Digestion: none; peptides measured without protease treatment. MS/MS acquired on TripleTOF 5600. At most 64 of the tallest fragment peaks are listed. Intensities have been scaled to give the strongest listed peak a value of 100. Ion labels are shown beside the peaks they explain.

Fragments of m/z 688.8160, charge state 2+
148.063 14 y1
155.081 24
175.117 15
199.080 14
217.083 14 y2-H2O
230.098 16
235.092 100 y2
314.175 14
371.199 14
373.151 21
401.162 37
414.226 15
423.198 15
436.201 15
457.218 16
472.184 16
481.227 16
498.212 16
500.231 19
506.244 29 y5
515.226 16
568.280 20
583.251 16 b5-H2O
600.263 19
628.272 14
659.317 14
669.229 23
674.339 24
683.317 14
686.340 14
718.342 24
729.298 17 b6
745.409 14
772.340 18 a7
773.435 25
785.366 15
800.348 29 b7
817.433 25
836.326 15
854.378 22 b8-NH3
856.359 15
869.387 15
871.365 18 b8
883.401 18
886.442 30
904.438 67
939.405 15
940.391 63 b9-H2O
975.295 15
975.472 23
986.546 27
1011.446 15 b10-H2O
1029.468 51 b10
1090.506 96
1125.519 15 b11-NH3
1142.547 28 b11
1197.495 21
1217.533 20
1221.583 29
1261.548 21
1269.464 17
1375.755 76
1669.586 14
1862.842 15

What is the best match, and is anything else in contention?
LENDEQAASAISE, 99%